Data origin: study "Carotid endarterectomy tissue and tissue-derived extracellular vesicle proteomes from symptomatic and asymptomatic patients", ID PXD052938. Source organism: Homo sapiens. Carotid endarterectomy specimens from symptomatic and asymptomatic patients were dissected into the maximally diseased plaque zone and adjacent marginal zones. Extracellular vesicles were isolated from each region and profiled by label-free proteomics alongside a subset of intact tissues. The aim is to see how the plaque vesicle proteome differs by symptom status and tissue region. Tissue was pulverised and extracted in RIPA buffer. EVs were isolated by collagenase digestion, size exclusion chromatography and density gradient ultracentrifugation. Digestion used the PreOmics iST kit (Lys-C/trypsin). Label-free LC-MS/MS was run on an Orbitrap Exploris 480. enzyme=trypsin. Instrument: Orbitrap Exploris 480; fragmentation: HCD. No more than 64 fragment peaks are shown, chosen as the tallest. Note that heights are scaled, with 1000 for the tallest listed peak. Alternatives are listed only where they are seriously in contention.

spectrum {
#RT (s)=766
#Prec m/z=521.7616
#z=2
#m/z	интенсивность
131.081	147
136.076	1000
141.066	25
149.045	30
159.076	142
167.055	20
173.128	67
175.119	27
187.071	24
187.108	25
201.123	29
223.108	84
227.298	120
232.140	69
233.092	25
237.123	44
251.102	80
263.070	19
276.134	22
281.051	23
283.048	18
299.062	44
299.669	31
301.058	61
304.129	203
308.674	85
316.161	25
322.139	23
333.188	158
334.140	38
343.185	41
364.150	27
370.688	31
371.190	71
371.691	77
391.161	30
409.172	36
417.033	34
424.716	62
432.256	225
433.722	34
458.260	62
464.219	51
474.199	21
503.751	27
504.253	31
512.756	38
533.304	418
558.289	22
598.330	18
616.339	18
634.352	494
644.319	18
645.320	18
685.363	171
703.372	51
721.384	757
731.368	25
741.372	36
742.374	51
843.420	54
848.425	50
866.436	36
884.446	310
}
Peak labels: 175.119 -> y1; 232.140 -> y2; 333.188 -> y3; 432.256 -> y4; 533.304 -> y5; 634.352 -> y6; 721.384 -> y7; 884.446 -> y8; 159.076 -> b2; 322.139 -> b3; 409.172 -> b4; 316.161 -> y3-NH3; 616.339 -> y6-H2O; 308.674 -> y6-H2O++; 703.372 -> y7-H2O; 866.436 -> y8-H2O; 433.722 -> y8-H2O++; 141.066 -> b2-H2O; 304.129 -> b3-H2O; 391.161 -> b4-H2O; 131.081 -> a2; 512.756 -> prec-H2O++; 173.128 -> int TV-CO; 201.123 -> int TV; 223.108 -> int YS-CO; 233.092 -> int YS-H2O; 251.102 -> int YS; 136.076 -> Y immonium
Sequence: GTYSTTVTGR - very strong, 99%
Modified residues: none; Chemical formula: C43H71N13O17; Calculated monoisotopic mass: 1041.5091 Da; Mass error: -0.4 ppm; Intensity explained: 75%; Bonds covered: 8 of 9; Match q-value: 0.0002; Protein's organism: Homo sapiens; Measured neutral mass: 1041.509 Da